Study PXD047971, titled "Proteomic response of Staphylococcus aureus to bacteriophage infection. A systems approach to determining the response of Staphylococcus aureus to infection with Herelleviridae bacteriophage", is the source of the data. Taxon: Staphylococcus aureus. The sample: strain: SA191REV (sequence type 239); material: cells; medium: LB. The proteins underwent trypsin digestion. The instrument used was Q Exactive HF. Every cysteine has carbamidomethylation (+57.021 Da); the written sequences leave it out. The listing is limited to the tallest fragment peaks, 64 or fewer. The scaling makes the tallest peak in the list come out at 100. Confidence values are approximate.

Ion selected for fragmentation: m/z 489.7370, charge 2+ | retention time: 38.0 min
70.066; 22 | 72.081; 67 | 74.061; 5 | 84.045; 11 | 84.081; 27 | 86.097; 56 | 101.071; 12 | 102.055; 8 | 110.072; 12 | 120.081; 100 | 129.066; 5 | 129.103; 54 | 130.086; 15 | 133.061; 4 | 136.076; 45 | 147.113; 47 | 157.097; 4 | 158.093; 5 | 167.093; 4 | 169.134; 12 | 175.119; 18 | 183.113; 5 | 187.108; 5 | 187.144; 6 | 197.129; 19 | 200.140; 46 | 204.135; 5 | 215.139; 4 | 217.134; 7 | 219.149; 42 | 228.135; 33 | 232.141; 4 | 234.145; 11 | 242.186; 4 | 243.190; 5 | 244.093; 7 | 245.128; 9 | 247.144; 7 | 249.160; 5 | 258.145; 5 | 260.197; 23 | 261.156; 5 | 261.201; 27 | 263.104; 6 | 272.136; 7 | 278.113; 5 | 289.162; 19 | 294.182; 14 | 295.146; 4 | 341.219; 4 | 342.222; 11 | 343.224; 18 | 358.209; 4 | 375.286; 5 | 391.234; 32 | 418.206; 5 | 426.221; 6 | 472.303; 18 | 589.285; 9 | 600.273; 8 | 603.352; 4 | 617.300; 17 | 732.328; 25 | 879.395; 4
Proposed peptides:
1. VFDQAENR | 0.99
Formula: C41H63N13O15; Mass error: +2.8 ppm; Matched intensity: 34%; Backbone bonds with an ion: 6 of 7; Protein: Ornithine carbamoyltransferase, catabolic (arcB, P65601); Residues: 315-322; Neutral mass: 977.459 Da; Residues the ladder does not order: Q4-A5
Peak labels:
175.119 → y1
289.162 → y2
418.206 → y3
617.300 → y5
732.328 → y6
879.395 → y7
247.144 → b2
158.093 → y1-NH3
272.136 → y2-NH3
600.273 → y5-NH3
219.149 → a2
72.081 → Imm-V
84.045 → Imm-E-H2O
101.071 → Imm-Q
102.055 → Imm-E
120.081 → Imm-F